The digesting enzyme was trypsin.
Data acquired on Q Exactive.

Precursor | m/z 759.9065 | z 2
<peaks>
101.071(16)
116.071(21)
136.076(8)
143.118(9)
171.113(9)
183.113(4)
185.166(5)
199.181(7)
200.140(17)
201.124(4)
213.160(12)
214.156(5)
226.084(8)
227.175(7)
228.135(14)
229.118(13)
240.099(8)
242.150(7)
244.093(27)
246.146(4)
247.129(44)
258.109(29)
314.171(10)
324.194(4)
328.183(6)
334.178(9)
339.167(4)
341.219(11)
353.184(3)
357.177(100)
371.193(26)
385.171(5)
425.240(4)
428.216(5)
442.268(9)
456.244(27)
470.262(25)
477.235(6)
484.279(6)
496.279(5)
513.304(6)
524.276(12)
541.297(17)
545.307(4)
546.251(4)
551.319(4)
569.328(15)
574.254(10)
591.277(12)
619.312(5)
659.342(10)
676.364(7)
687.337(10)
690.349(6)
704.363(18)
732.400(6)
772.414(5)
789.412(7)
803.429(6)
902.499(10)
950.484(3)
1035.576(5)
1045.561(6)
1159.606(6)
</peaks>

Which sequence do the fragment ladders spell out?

The precursor, m/z 759.9065 with charge state 2+, has neutral mass 1517.798 Da.

b-ion series, N-terminus onward, starting at 1.007 (a proton):
b2 229.118: +228.111 = a gap (could be D + L/I, or E + V, or M + P, in either order)
b3 357.177: +128.059 = Q
b4 470.262: +113.085 = L/I
b5 569.328: +99.066 = V
b6 732.400: +163.072 = Y
b7 789.412: +57.012 = G
b8 902.499: +113.087 = L/I
b9 1045.561: +143.062 = E(+14.02)
b10 1159.606: +114.045 = N
Taking water and the last b ion from MH+ leaves 341.19 = an unassigned stretch

These singly charged ions give only part of the sequence: [228.111]QLVYGLE(me)N[341.19]. Each L may be isoleucine.

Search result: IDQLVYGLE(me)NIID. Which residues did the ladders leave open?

228.111 Da is ID, whose residues add up to 228.111.
341.19 Da is IID, whose residues add up to 341.195.
Whole peptide: calculated 1517.798 Da, measured 1517.798.

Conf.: 90%
What each peak is:
247.13,y2
950.48,y8
229.12,b2
357.18,b3
470.26,b4
569.33,b5
732.40,b6
789.41,b7
902.50,b8
1045.56,b9
1159.61,b10
456.24,y4-H2O
339.17,b3-H2O
551.32,b5-H2O
201.12,a2
442.27,a4
314.17,internal-GLE(me)
334.18,internal-YGL
341.22,internal-QLV
353.18,internal-LE(me)N-H2O
371.19,internal-LE(me)N
428.22,internal-GLE(me)N
477.24,internal-YGLE(me)
484.28,internal-LE(me)NI
101.07,Q immonium
136.08,Y immonium